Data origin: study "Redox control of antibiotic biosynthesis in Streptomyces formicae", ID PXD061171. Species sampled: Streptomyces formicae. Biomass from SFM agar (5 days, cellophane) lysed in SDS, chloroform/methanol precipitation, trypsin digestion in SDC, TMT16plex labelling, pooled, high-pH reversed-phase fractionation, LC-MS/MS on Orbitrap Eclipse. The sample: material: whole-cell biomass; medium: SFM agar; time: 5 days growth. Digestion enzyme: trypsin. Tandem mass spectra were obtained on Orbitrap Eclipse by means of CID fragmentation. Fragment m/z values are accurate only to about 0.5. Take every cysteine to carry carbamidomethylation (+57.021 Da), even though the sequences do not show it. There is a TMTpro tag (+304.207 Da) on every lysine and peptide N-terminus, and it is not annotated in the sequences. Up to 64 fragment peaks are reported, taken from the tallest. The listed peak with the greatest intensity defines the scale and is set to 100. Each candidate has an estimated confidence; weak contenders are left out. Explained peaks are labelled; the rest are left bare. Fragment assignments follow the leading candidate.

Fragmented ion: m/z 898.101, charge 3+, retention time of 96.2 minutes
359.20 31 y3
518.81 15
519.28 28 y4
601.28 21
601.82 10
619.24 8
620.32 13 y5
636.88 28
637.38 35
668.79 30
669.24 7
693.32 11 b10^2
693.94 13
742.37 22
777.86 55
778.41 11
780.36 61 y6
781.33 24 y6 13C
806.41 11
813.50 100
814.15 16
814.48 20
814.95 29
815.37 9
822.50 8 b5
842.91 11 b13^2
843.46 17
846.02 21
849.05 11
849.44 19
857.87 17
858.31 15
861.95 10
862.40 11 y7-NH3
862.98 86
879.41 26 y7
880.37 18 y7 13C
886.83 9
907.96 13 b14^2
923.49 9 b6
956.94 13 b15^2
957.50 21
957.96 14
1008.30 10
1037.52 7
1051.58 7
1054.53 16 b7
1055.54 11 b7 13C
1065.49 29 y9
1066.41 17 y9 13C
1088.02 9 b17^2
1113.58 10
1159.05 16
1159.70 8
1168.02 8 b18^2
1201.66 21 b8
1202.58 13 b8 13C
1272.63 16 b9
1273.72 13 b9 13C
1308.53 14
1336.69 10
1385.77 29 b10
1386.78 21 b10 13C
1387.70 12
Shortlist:
* ALEGFTMFALNQGEVCTCPSR, 0.99
Modified residues: only the fixed ones | Elemental formula: C109[13C]7H183N29[15N]2O36S3 | Calculated monoisotopic mass: 2691.2780 Da | Intensity explained: 38% | Backbone bonds with an ion: 13 of 20 | Precursor neutral mass: 2691.281 Da | Order taken from the database: A1-F5, N11-Q12, P19-R21